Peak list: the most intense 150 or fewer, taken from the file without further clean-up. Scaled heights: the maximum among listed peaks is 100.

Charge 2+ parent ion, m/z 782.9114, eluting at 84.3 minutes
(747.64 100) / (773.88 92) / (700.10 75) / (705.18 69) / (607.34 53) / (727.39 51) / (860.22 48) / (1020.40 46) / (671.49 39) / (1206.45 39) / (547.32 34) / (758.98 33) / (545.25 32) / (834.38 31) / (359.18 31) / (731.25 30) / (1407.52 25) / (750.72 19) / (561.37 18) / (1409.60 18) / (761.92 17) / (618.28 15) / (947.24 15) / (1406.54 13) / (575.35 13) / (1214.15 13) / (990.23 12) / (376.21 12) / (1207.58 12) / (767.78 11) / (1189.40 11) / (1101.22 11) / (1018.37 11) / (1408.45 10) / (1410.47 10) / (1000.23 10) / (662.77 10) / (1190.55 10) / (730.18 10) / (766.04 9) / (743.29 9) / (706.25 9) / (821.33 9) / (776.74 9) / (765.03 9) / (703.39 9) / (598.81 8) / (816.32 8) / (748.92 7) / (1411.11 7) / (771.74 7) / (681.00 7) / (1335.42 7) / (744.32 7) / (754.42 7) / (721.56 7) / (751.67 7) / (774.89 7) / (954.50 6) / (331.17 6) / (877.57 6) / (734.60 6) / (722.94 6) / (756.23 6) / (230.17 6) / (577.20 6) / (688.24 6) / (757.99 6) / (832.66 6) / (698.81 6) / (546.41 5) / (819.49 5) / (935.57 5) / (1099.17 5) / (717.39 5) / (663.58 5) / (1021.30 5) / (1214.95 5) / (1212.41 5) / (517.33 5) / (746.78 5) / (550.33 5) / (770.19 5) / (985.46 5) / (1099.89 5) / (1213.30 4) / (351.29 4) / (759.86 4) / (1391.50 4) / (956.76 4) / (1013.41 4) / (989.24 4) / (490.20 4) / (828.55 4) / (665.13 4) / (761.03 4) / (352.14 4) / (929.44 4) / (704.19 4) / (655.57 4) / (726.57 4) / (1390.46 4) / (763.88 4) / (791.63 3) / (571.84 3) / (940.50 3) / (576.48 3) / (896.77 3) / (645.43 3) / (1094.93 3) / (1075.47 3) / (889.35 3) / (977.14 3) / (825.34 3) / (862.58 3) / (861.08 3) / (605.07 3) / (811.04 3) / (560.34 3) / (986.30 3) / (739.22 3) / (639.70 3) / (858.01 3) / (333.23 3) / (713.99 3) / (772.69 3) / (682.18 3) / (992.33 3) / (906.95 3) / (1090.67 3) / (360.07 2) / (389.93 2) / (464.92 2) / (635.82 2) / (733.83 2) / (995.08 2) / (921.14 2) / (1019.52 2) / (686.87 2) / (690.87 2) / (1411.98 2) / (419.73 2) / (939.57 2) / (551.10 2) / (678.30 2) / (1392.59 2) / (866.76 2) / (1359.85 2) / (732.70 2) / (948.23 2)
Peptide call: [+229.1629]-EWWESAGNK[+229.1629] - 99%
PTMs: a TMT 6/10/11-plex tag on the N-terminus and a TMT 6/10/11-plex tag on K9; Calculated mass: 1563.8087 Da; Share of listed intensity explained: 38%; Bonds covered: 8 of 8; Source protein: Brefeldin A-inhibited guanine nucleotide-exchange protein 3 (Arfgef3, Q3UGY8); Protein positions: 1997-2005; Species: Mus musculus; Measured neutral mass: 1563.808 Da; Order not fixed by the main ion series: none
Ion assignments: 773.88 precursor-H2O^2+; 705.18 y5; 860.22 b4; 1020.40 y7; 1206.45 y8; 547.32 y3; 545.25 b2; 834.38 y6; 359.18 b1; 731.25 b3; 618.28 y4; 947.24 b5; 376.21 y1; 1207.58 y8 isotope; 1189.40 b8; 1018.37 b6; 1000.23 b6-H2O; 1190.55 b8 isotope; 706.25 y5 isotope; 703.39 a3; 816.32 y6-H2O; 331.17 a1; 546.41 b2 isotope; 1021.30 y7 isotope; 490.20 y2; 1075.47 b7; 861.08 b4 isotope; 360.07 b1 isotope; 1019.52 b6 isotope; 948.23 b5 isotope

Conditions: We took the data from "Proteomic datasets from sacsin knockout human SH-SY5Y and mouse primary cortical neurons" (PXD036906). Organism(s): Mus musculus. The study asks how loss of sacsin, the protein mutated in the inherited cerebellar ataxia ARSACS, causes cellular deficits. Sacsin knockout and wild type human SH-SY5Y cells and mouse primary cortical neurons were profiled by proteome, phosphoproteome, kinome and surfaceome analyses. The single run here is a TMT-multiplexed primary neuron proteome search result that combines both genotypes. Enzyme: trypsin. Fragmentation | CID. Expect fragment mass errors of up to 0.5 m/z.